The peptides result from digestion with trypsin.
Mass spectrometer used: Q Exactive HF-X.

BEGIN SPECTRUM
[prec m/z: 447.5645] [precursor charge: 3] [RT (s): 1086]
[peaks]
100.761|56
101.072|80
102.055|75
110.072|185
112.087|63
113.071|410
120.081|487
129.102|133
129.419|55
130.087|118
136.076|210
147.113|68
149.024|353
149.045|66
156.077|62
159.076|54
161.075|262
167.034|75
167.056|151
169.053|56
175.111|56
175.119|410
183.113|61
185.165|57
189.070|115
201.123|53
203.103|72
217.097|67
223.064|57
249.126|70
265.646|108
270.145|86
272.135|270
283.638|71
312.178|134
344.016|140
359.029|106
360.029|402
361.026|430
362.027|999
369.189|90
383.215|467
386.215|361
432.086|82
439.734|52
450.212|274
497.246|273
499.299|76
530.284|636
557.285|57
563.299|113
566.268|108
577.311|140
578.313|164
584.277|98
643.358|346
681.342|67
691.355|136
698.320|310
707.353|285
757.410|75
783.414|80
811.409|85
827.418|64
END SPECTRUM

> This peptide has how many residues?
A total of 11 residues.

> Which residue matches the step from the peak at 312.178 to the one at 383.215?
The gap equals 71.037 and corresponds to alanine (A), which has a residue mass of 71.037.

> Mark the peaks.
175.119 is y1, 312.178 is y2, 383.215 is y3, 530.284 is y4, 265.646 is y4^2, 757.410 is y6, 272.135 is b2, 369.189 is b3, 497.246 is b4, 249.126 is b4^2, 584.277 is b5, 698.320 is b6, 811.409 is b7, 827.418 is y7-17, 566.268 is b5-18, 283.638 is b5-18^2, 783.414 is a7, 101.072 is immonium Q, 110.072 is immonium H, 112.087 is immonium R-17, 120.081 is immonium F

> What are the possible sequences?
RDPQSNLFAHR
Estimated probability: 99%